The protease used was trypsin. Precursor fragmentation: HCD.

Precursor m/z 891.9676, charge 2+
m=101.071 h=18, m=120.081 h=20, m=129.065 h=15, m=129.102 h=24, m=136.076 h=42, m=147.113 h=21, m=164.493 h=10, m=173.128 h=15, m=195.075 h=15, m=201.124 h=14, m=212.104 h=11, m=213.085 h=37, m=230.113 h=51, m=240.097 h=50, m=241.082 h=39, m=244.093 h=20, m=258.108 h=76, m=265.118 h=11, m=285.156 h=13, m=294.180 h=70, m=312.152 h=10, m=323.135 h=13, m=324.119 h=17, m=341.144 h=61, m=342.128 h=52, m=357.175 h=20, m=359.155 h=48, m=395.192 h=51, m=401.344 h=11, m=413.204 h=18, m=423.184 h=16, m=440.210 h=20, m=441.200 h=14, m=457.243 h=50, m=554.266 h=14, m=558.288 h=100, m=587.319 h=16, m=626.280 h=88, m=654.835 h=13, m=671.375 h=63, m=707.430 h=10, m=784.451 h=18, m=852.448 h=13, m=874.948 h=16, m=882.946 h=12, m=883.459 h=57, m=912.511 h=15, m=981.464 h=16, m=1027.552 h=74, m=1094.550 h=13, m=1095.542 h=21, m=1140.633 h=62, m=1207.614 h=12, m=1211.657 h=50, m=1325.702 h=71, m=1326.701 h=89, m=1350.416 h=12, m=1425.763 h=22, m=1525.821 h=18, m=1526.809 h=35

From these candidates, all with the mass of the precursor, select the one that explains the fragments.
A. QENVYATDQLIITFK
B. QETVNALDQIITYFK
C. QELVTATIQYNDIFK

The answer is B. The b and y ion matches total 4 for A, 15 for B and 4 for C.

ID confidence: 0.99
Assigned peaks: 101.071 a_1; 120.081 F immonium; 129.102 y_1-H2O; 136.076 Y immonium; 147.113 y_1; 173.128 int. TV-CO; 201.124 int. TV; 230.113 a_2; 240.097 b_2-H2O; 241.082 b_2-NH3; 244.093 int. DQ; 258.108 b_2; 265.118 int. TY; 285.156 int. VNA; 294.180 y_2; 341.144 b_3-H2O; 342.128 b_3-NH3; 357.175 int. LDQ; 359.155 b_3; 440.210 b_4-H2O; 441.200 b_4-NH3; 457.243 y_3; 554.266 b_5-H2O; 558.288 y_4; 626.280 b_6-NH3; 654.835 y_11-NH3++; 671.375 y_5; 784.451 y_6; 882.946 precursor-H2O++; 883.459 precursor-NH3++; 912.511 y_7; 981.464 b_9-H2O; 1027.552 y_8; 1094.550 b_10-H2O; 1095.542 b_10-NH3; 1140.633 y_9; 1207.614 b_11-H2O; 1211.657 y_10; 1325.702 y_11; 1326.701 b_12; 1525.821 y_13